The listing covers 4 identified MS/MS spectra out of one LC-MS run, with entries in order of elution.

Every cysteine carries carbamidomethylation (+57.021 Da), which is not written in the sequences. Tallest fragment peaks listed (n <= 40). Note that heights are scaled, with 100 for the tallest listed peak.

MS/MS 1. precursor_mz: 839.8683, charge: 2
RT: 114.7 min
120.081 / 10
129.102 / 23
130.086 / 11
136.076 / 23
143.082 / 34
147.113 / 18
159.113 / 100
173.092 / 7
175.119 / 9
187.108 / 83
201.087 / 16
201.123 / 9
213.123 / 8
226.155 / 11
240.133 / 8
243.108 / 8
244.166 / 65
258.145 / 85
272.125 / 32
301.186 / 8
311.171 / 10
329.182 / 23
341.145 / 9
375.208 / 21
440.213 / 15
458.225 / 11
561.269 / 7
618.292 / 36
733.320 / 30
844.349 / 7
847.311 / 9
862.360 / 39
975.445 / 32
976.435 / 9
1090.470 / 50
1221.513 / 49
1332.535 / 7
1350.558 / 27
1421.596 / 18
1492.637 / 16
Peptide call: SVAAEMDLEDGGEMPK
Est. probability: 0.99
Chemical formula: C68H111N17O28S2; Precursor mass error: -0.3 ppm
Ions assigned:
147.11: y1
244.17: y2
375.21: y3
561.27: y5
618.29: y6
733.32: y7
862.36: y8
975.45: y9
1090.47: y10
1221.51: y11
1350.56: y12
1421.60: y13
1492.64: y14
187.11: b2
258.15: b3
329.18: b4
458.23: b5
129.10: y1-18
130.09: y1-17
226.16: y2-18
844.35: y8-18
1332.54: y12-18
240.13: b3-18
311.17: b4-18
440.21: b5-18
159.11: a2
301.19: a4
143.08: int AA
173.09: int AE-28
201.09: int AE
272.13: int AAE

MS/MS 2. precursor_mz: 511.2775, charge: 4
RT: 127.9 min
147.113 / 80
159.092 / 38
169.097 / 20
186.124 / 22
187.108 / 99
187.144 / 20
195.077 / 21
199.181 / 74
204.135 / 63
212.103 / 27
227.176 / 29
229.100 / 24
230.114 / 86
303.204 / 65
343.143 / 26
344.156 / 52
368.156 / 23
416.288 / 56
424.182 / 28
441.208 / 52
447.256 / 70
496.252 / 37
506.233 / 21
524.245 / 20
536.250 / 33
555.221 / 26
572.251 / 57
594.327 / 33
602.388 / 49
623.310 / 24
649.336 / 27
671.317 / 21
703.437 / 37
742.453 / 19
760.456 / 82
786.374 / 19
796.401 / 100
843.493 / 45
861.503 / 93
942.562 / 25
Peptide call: (carb)-PITRTQNPMVTGTSVLGVK
Est. probability: 0.85
Competing matches: something else 0.15
Chemical formula: C87H152N26O28S; Precursor mass error: -8.9 ppm
Ions assigned:
147.11: y1
303.20: y3
416.29: y4
602.39: y6
703.44: y7
760.46: y8
861.50: y9
742.45: y8-18
843.49: y9-18
942.56: y10-18
343.14: int NPM
344.16: int TQN
441.21: int TQNP

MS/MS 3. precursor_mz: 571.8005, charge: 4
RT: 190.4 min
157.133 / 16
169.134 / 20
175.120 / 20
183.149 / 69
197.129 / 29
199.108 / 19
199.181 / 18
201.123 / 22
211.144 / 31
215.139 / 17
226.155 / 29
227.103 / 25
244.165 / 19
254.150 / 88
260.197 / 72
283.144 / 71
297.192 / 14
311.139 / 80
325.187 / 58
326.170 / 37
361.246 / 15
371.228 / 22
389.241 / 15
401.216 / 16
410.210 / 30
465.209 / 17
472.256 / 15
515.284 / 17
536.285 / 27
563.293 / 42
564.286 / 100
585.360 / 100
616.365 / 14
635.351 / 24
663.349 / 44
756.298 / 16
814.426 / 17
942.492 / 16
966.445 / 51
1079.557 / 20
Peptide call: FYVPGVAPINFHQNDPVEIK
Est. probability: 0.99
Chemical formula: C108H158N26O29; Precursor mass error: +1.8 ppm
Ions assigned:
260.20: y2
389.24: y3
585.36: y5
814.43: y7
942.49: y8
1079.56: y9
311.14: b2
410.21: b3
564.29: b5
663.35: b6
371.23: y3-18
283.14: a2
536.29: a5
169.13: int VP-28
183.15: int PI-28
197.13: int VP
211.14: int PI
254.15: int VPG
325.19: int PIN
326.17: int PVE
472.26: int PINF

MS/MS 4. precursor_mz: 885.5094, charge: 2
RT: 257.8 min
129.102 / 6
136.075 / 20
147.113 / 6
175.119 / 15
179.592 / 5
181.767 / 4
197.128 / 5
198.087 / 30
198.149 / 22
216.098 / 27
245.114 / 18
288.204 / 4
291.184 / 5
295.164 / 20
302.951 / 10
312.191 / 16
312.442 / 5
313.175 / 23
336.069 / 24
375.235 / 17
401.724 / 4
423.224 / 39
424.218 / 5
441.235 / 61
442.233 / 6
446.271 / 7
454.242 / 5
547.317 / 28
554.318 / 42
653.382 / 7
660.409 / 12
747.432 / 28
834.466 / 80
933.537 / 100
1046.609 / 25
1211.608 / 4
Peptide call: (ac)-NRLIGQIVSSITASLR
Est. probability: 0.90
Chemical formula: C76H136N24O24; Precursor mass error: -6.6 ppm
Ions assigned:
175.12: y1
288.20: y2
375.24: y3
446.27: y4
547.32: y5
660.41: y6
747.43: y7
834.47: y8
933.54: y9
1046.61: y10

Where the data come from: Derived from Homo sapiens. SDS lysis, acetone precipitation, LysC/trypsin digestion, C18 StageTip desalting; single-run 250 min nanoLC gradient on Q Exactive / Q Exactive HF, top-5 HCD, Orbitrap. The sample: material: cell line; strain: COV318. Fragmentation type: HCD.